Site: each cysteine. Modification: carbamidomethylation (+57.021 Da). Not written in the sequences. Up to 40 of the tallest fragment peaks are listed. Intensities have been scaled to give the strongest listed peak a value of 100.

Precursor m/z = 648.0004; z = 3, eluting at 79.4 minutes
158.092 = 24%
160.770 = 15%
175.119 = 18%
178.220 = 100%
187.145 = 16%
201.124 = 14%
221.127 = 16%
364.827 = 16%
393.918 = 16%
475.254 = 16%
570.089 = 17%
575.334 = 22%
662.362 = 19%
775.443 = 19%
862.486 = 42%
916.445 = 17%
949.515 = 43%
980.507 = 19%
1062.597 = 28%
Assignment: NAQTFGFNLSSLCK[+114.0429]LK [fairly confident, 85%]; or NAQTFGFNLSSLCKLK[+114.0429] [doubtful, 5%]
The doubt is over which residue is modified.
PTMs: a diglycine remnant of ubiquitin on K14
Elemental formula: C85H136N24O26S
Calculated monoisotopic mass: 1940.9778 Da
Precursor mass error: +0.8 ppm
Taxon: Homo sapiens
Measured neutral mass: 1940.979 Da
Stretches of unproven order: N1-N8, C13-K16
Peak labels for the leading candidate:
158.092 = 24% a2+
160.770 = 15% ?
175.119 = 18% ?
178.220 = 100% ?
187.145 = 16% ?
201.124 = 14% internal LS
221.127 = 16% ?
364.827 = 16% ?
393.918 = 16% ?
475.254 = 16% y7++
570.089 = 17% ?
575.334 = 22% ?
662.362 = 19% y4+
775.443 = 19% y5+
862.486 = 42% y6+
916.445 = 17% ?
949.515 = 43% y7+
980.507 = 19% ?
1062.597 = 28% y8+

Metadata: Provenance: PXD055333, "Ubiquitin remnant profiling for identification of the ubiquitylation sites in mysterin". Taxonomy: Homo sapiens. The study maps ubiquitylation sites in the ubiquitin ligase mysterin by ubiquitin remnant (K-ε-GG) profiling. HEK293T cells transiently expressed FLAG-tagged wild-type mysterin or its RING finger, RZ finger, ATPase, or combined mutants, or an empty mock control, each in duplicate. Sample details: strain: HEK293T; material: cells; genotype: mysterin RING finger mutant (H4014N) overexpression; extract: K-ε-GG ubiquitin remnant peptide enrichment. The sample was digested using trypsin. Instrument: Orbitrap Fusion Lumos; fragmentation: HCD.